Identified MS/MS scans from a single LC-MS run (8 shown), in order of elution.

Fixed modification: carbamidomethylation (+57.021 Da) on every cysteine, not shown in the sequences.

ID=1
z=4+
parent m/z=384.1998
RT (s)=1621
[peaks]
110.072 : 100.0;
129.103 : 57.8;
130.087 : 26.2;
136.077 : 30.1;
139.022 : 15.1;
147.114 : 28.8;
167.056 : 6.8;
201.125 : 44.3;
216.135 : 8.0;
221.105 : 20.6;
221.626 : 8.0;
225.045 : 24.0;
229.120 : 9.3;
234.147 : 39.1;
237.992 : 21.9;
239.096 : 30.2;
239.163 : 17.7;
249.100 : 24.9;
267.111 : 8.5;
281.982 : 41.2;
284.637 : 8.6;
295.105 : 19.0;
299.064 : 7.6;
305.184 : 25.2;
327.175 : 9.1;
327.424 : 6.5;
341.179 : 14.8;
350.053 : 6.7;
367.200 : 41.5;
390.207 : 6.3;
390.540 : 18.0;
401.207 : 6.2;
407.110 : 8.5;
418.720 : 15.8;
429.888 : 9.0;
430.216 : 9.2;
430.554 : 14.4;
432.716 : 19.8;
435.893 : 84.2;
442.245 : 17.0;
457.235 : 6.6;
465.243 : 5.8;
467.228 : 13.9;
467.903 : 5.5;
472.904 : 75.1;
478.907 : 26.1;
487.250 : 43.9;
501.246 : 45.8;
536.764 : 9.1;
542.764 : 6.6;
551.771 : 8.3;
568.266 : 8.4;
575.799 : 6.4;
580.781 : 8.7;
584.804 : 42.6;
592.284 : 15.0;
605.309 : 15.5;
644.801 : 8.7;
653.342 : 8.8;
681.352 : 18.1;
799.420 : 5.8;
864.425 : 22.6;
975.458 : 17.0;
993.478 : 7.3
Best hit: VEHYRIMYHASK
Match confidence: 0.99
Elemental formula: C69H104N20O18S | Error: +9.3 ppm
Interpreted peaks: 110.072 Imm-H | 129.103 y1-18 | 130.087 y1-17 | 136.077 Imm-Y | 147.114 y1 | 201.125 a2 | 216.135 y2-18 | 221.626 y4(2+) | 229.120 b2 | 234.147 y2 | 305.184 y3 | 390.207 y9(3+) | 435.893 y10(3+) | 442.245 y4 | 457.235 internal HYR | 465.243 b7(2+) | 478.907 y11(3+) | 575.799 y9-18(2+) | 584.804 y9(2+) | 605.309 y5 | 653.342 y10(2+)

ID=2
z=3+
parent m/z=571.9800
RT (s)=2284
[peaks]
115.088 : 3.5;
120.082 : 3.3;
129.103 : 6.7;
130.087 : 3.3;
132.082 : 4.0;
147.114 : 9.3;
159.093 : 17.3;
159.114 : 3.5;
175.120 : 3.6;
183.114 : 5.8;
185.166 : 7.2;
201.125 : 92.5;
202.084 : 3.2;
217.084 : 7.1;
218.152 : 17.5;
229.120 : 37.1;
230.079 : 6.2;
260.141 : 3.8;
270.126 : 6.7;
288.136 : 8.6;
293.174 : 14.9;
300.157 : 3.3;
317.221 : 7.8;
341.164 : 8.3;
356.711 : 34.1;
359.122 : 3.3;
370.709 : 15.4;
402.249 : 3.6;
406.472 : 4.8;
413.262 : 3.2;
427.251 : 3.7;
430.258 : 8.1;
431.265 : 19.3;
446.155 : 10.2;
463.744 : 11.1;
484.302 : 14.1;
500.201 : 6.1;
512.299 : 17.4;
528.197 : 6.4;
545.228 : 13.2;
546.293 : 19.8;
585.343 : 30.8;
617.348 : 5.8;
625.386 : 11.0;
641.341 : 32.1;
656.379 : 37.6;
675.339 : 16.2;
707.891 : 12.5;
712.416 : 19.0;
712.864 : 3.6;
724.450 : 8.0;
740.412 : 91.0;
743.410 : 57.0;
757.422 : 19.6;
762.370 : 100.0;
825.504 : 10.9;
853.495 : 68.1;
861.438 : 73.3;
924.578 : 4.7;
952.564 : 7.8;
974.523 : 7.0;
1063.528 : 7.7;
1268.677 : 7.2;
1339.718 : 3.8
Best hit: DLAARNVLVSEDNVAK
Match confidence: 0.99
Elemental formula: C72H124N22O26 | Error: +7.3 ppm
Interpreted peaks: 129.103 y1-18 | 130.087 y1-17 | 147.114 y1 | 159.114 y3(2+) | 201.125 a2 | 202.084 internal DN-28 | 217.084 internal SE | 218.152 y2 | 229.120 b2 | 230.079 internal DN | 300.157 b3 | 317.221 y3 | 359.122 internal EDN | 370.709 b7(2+) | 427.251 b8(2+) | 431.265 y4 | 446.155 internal SEDN | 546.293 y5 | 641.341 b6 | 675.339 y6 | 707.891 y13(2+) | 712.416 a7 | 740.412 b7 | 743.410 y14(2+) | 762.370 y7 | 825.504 a8 | 853.495 b8 | 861.438 y8 | 952.564 b9 | 974.523 y9

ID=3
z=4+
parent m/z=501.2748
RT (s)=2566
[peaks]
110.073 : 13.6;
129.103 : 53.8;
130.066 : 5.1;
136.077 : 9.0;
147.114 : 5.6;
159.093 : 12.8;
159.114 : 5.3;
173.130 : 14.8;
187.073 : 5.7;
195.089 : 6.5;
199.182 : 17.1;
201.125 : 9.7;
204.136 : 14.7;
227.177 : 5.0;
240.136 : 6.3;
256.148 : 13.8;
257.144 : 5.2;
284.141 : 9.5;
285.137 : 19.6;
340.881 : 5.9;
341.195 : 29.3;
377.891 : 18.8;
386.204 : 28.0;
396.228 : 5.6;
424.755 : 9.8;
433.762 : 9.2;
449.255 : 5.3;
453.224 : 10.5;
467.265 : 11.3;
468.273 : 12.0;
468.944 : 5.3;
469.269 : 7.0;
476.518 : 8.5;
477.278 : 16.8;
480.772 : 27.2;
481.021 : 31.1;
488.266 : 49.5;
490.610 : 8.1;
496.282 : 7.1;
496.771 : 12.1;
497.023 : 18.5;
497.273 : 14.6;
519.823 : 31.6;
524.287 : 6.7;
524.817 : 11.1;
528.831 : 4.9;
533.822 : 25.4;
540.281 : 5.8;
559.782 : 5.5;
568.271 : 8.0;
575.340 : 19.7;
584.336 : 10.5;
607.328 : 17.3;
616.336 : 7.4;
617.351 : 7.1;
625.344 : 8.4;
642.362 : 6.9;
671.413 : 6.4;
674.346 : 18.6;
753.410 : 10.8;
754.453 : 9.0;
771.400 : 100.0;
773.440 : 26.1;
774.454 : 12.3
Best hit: EGVKAGTKLSLM[Oxidation]PWFHGK
Match confidence: 0.90
Elemental formula: C92H144N24O24S | Error: +9.7 ppm
Interpreted peaks: 110.073 Imm-H | 129.103 y1-18 | 147.114 y1 | 159.093 Imm-W | 173.130 internal LS-28 | 187.073 b2 | 195.089 internal HG | 201.125 internal LS | 204.136 y2 | 256.148 internal PW-28 | 257.144 internal FH-28 | 284.141 internal PW | 285.137 internal FH | 341.195 y3 | 386.204 y6(2+) | 396.228 b4-18 | 433.762 b9-18(2+) | 467.265 b5-18 | 477.278 b10-18(2+) | 488.266 y4 | 496.771 prec-18(4+) | 497.023 prec-17(4+) | 497.273 prec-17(4+) iso1 | 524.287 b6-18 | 533.822 b11-18(2+) | 559.782 y9(2+) | 568.271 internal PWFH | 674.346 y5 | 771.400 y6

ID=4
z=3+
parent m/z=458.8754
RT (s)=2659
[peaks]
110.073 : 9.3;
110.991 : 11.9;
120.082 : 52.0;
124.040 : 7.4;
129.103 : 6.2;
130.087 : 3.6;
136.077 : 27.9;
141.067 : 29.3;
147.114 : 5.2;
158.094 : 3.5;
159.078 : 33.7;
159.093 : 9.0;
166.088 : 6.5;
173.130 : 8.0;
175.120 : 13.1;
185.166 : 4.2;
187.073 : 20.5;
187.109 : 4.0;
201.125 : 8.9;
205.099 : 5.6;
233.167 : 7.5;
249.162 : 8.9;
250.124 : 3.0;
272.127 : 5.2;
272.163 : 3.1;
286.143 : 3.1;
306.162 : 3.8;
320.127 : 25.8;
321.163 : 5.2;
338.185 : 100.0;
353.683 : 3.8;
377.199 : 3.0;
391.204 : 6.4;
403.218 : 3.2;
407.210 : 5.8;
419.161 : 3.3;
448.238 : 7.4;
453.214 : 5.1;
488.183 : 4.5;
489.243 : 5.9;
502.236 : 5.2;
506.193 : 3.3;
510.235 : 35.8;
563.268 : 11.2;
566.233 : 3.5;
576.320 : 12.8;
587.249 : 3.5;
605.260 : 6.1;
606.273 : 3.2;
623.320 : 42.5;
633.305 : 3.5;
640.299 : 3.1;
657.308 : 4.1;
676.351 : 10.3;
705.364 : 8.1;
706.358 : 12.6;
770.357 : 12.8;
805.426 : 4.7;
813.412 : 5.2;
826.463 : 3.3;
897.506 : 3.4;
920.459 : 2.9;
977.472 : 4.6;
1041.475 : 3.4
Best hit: GEFGDVM[Oxidation]LGDYR
Match confidence: 0.99
Elemental formula: C59H87N15O21S | Error: +8.9 ppm
Interpreted peaks: 120.082 Imm-F | 136.077 Imm-Y | 158.094 y1-17 | 159.078 a2 | 175.120 y1 | 187.073 b2 | 205.099 internal FG | 272.127 internal GDV | 286.143 internal LGD | 320.127 internal FGD | 338.185 y2 | 419.161 internal GDVM[Oxidation] | 453.214 y3 | 488.183 b5-18 | 506.193 b5 | 510.235 y4 | 587.249 b6-18 | 605.260 b6 | 623.320 y5 | 706.358 y6-64 | 770.357 y6 | 805.426 y7-64 | 920.459 y8-64 | 977.472 y9-64 | 1041.475 y9

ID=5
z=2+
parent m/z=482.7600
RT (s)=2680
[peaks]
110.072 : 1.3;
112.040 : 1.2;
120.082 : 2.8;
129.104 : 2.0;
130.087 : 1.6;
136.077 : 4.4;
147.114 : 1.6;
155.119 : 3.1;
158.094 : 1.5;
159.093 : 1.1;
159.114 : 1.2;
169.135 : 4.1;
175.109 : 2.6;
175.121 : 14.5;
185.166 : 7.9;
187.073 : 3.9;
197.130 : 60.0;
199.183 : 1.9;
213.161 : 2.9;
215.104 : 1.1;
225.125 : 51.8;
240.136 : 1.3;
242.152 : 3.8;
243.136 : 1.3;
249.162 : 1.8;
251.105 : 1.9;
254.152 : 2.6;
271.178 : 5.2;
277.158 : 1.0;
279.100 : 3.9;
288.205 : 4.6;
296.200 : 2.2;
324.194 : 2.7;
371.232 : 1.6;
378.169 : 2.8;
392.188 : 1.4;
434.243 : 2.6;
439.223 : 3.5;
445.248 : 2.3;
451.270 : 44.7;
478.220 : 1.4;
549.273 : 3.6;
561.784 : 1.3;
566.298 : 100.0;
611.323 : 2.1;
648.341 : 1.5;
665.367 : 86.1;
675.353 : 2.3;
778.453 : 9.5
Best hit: [Acetyl]-GSLVDYLR
Match confidence: 0.90
Elemental formula: C43H69N11O14 | Error: +3.0 ppm
Interpreted peaks: 136.077 Imm-Y | 158.094 y1-17 | 175.121 y1 | 185.166 internal LV-28 | 187.073 b2 | 213.161 internal LV | 215.104 internal VD | 249.162 internal YL-28 | 251.105 internal DY-28 | 271.178 y2-17 | 277.158 internal YL | 279.100 internal DY | 288.205 y2 | 378.169 internal VDY | 392.188 internal DYL | 434.243 y3-17 | 451.270 y3 | 549.273 y4-17 | 566.298 y4 | 648.341 y5-17 | 665.367 y5 | 778.453 y6

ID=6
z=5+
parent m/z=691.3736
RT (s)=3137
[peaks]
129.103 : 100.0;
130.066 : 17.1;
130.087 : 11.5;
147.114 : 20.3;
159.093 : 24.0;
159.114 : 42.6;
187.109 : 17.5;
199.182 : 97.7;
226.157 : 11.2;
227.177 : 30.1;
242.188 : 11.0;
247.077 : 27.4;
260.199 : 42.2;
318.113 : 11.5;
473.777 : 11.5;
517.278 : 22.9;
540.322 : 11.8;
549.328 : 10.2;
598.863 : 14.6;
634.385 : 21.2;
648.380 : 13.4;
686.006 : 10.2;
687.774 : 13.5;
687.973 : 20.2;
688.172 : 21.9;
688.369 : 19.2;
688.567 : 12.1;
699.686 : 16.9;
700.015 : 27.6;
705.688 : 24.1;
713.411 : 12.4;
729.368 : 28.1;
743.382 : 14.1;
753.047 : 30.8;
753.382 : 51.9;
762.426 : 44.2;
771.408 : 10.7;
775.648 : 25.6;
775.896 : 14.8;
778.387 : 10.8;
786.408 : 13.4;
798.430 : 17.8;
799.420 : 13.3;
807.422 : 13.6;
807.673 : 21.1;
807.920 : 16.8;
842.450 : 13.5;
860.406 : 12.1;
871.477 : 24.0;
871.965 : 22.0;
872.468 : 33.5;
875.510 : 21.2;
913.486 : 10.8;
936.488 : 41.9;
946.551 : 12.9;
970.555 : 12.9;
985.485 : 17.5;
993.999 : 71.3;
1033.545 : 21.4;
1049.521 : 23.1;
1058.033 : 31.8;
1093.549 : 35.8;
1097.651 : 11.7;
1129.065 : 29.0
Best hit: LIKPKVMEGTVAAQDEFYRSGWALNMKELK
Match confidence: 0.99
Elemental formula: C156H250N40O44S2 | Error: +9.3 ppm
Interpreted peaks: 129.103 y1-18 | 130.087 y1-17 | 147.114 y1 | 159.093 Imm-W | 199.182 a2 | 226.157 internal KP | 227.177 b2 | 242.188 y2-18 | 260.199 y2 | 318.113 internal MEG | 473.777 y8(2+) | 540.322 b10-18(2+) | 549.328 b10(2+) | 598.863 b11(2+) | 634.385 b12(2+) | 648.380 y5 | 687.774 prec-18(5+) | 687.973 prec-17(5+) | 688.172 prec-17(5+) iso1 | 688.369 prec-17(5+) iso2 | 688.567 prec-17(5+) iso3 | 705.688 y17(3+) | 729.368 y18(3+) | 753.047 y19(3+) | 753.382 y19(3+) iso1 | 762.426 y6 | 798.430 y13(2+) | 871.965 y14(2+) | 872.468 y14(2+) iso1 | 875.510 y7 | 936.488 y15(2+) | 946.551 y8 | 985.485 y16-17(2+) | 993.999 y16(2+) | 1049.521 y17-17(2+) | 1058.033 y17(2+) | 1093.549 y18(2+) | 1097.651 b10 | 1129.065 y19(2+)

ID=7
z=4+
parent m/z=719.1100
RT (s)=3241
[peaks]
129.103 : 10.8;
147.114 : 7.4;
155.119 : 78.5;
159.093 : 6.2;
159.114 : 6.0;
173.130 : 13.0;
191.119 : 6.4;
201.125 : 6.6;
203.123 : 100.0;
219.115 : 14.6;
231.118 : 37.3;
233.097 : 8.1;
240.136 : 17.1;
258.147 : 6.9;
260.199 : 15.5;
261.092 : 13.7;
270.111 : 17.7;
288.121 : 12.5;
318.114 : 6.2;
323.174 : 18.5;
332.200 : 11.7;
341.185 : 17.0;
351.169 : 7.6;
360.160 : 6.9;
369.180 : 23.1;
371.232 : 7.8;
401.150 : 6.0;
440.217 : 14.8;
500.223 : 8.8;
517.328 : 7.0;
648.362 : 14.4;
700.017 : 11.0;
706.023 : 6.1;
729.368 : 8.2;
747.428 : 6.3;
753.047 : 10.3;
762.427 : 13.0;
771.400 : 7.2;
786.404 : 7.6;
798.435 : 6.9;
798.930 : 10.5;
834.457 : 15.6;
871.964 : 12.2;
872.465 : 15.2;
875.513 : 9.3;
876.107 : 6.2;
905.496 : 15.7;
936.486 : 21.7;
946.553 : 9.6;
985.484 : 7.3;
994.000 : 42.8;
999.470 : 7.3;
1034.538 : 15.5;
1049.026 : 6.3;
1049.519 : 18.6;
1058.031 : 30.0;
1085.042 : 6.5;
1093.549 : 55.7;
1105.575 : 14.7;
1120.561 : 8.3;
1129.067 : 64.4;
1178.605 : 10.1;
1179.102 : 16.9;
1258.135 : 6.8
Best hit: VMEGTVAAQDEFYRSGWALNMKELK
Match confidence: 0.99
Elemental formula: C127H197N33O39S2 | Error: +7.7 ppm
Interpreted peaks: 129.103 y1-18 | 147.114 y1 | 159.093 Imm-W | 173.130 internal TV-28 | 201.125 internal TV | 203.123 a2 | 231.118 b2 | 233.097 internal ME-28 | 240.136 internal KE-18 | 258.147 internal KE | 260.199 y2 | 261.092 internal ME | 270.111 internal EGT-18 | 288.121 internal EGT | 318.114 internal MEG | 360.160 b3 | 371.232 y3-18 | 500.223 b5-18 | 729.368 y18(3+) | 753.047 y19(3+) | 762.427 y6 | 798.435 y13(2+) | 798.930 y13(2+) iso1 | 871.964 y14(2+) | 872.465 y14(2+) iso1 | 875.513 y7 | 936.486 y15(2+) | 946.553 y8 | 985.484 y16-17(2+) | 994.000 y16(2+) | 1049.026 y17-18(2+) | 1049.519 y17-17(2+) | 1058.031 y17(2+) | 1085.042 y18-17(2+) | 1093.549 y18(2+) | 1120.561 y19-17(2+) | 1129.067 y19(2+) | 1178.605 y20(2+) | 1179.102 y20(2+) iso1

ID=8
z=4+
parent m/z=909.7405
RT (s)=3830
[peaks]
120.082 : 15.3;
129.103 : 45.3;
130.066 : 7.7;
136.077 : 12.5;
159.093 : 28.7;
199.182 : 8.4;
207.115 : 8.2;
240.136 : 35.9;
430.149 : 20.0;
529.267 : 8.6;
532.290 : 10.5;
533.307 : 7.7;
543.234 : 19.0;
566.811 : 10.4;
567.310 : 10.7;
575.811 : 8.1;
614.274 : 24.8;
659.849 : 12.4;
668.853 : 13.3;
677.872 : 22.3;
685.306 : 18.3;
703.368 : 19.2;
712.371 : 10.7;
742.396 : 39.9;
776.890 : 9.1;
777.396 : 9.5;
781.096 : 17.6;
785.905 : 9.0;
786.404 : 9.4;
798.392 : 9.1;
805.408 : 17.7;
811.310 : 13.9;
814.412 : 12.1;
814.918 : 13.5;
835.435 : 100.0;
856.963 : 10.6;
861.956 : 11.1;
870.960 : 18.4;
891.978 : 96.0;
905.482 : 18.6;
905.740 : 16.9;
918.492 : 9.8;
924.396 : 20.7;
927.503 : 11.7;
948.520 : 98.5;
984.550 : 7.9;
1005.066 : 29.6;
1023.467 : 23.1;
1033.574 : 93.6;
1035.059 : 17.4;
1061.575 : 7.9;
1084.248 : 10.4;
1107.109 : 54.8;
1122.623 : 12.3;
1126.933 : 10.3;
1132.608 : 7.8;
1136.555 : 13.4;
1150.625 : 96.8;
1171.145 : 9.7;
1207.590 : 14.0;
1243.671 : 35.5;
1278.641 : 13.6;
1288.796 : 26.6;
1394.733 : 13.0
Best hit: EKKFSTKSDVWSFGILLWEIYSFGRVPYPR
Match confidence: 0.90
Elemental formula: C175H255N41O44 | Error: +9.7 ppm
Interpreted peaks: 120.082 Imm-F | 136.077 Imm-Y | 159.093 Imm-W | 240.136 b2-18 | 532.290 y4 | 533.307 b4 | 566.811 b10-18(2+) | 567.310 b10-18(2+) iso1 | 575.811 b10(2+) | 659.849 b11-18(2+) | 668.853 b11(2+) | 677.872 y11(2+) | 703.368 b12-18(2+) | 712.371 b12(2+) | 742.396 y12(2+) | 777.396 b13-17(2+) | 785.905 b13(2+) | 786.404 b13(2+) iso1 | 805.408 b14-18(2+) | 814.412 b14(2+) | 814.918 b14(2+) iso1 | 835.435 y13(2+) | 861.956 b15-18(2+) | 870.960 b15(2+) | 891.978 y14(2+) | 905.482 prec-17(4+) | 905.740 prec-17(4+) iso1 | 918.492 b16-18(2+) | 927.503 b16(2+) | 948.520 y15(2+) | 1005.066 y16(2+) | 1033.574 y17(2+) | 1084.248 y27(3+) | 1107.109 y18(2+) | 1122.623 a10 | 1126.933 y28(3+) | 1132.608 b10-18 | 1150.625 b10 | 1243.671 y20(2+)

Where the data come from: Organism(s): Homo sapiens. The peptides come from proteins digested with trypsin. For these spectra the fragmentation method was HCD.